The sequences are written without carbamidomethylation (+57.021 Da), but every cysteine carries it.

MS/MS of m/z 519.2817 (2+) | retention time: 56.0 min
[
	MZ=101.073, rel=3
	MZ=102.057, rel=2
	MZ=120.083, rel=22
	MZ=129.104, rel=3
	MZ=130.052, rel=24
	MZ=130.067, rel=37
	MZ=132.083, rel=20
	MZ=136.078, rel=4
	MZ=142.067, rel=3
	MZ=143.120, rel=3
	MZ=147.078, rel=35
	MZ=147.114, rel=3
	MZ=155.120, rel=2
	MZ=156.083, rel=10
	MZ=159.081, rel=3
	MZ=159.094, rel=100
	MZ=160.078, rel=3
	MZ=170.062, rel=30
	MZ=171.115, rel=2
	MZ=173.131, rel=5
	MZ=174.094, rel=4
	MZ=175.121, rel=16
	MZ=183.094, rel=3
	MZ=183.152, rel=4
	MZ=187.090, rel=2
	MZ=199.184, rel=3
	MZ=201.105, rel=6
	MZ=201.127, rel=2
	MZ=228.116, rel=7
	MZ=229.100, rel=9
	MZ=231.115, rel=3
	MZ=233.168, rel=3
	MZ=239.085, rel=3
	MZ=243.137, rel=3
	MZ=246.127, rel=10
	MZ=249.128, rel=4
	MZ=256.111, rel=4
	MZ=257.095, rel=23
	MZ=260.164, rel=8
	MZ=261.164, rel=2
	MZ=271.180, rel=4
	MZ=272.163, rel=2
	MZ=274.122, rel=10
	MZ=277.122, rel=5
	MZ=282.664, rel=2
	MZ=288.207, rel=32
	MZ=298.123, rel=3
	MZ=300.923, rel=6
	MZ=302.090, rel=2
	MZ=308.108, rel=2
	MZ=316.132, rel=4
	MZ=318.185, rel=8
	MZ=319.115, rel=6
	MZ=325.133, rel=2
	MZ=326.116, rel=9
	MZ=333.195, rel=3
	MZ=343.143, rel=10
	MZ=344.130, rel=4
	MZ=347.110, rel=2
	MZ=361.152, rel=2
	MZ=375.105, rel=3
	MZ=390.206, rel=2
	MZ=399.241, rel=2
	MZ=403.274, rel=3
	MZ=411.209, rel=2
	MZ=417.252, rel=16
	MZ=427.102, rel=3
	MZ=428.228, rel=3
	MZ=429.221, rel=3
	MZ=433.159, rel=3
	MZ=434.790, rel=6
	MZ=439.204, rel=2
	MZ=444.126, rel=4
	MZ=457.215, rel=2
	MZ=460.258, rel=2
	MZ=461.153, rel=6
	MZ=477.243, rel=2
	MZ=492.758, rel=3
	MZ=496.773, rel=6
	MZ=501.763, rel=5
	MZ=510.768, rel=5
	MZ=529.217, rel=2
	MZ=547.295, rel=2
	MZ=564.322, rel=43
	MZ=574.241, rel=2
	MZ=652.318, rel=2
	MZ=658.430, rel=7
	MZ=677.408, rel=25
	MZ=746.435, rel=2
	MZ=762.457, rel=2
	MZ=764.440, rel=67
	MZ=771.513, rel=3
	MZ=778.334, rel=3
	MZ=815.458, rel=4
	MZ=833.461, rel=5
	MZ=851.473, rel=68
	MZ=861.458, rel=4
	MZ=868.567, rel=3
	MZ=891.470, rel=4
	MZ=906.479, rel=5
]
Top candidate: WSSLFELR, 99%
Theoretical neutral mass: 1036.5342 Da
Error: +14.1 ppm
Order not fixed by the main ion series: none
Explained peaks: [(175.121, "y1"), (288.207, "y2"), (417.252, "y3"), (564.322, "y4"), (282.664, "y4^2"), (677.408, "y5"), (764.440, "y6"), (851.473, "y7"), (274.122, "b2"), (361.152, "b3"), (271.180, "y2-17"), (399.241, "y3-18"), (547.295, "y4-17"), (746.435, "y6-18"), (833.461, "y7-18"), (256.111, "b2-18"), (343.143, "b3-18"), (246.127, "a2"), (510.768, "p-17^2"), (173.131, "internal-SL-28"), (201.127, "internal-SL"), (233.168, "internal-LF-28"), (243.137, "internal-EL"), (249.128, "internal-FE-28"), (261.164, "internal-LF"), (277.122, "internal-FE"), (390.206, "internal-LFE"), (477.243, "internal-SLFE"), (102.057, "imm. E"), (120.083, "imm. F"), (159.094, "imm. W")]

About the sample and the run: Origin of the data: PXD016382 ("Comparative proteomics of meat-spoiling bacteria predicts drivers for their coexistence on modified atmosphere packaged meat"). Digest: trypsin. The instrument was Q Exactive HF-X, and the fragmentation method was HCD.